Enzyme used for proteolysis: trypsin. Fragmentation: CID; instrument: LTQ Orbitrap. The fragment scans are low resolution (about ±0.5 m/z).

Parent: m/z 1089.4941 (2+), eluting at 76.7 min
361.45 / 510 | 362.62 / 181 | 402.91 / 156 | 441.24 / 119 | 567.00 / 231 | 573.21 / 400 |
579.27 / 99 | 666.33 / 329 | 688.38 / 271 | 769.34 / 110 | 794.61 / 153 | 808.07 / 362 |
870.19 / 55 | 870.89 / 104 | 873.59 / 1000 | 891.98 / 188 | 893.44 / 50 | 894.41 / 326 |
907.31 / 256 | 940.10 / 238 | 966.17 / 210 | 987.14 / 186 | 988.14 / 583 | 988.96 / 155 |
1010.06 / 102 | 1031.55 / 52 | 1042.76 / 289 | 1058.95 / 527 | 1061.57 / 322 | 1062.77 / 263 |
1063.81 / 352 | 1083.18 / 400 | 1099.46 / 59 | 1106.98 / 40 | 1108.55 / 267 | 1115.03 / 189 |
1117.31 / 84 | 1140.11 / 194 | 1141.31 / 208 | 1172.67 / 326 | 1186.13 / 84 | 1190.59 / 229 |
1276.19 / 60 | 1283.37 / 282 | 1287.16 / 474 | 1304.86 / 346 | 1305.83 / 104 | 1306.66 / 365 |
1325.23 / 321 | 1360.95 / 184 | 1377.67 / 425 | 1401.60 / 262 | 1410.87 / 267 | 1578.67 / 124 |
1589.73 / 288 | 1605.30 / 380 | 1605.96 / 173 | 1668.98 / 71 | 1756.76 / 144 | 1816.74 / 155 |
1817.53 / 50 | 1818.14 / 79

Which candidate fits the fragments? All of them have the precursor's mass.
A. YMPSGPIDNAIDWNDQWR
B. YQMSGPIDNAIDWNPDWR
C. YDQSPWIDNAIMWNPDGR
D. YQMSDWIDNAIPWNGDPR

B
A count of matched b and y ions gives 3 for A, 13 for B, 4 for C and 1 for D.

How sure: 99%
Marked peaks: {"y_2": 361.45, "y_2 isotope": 362.62, "b_5": 567.00, "y_4": 573.21, "y_6": 873.59, "y_9": 1172.67, "b_11": 1190.59, "y_11": 1401.60, "b_14": 1605.96, "y_14": 1668.98}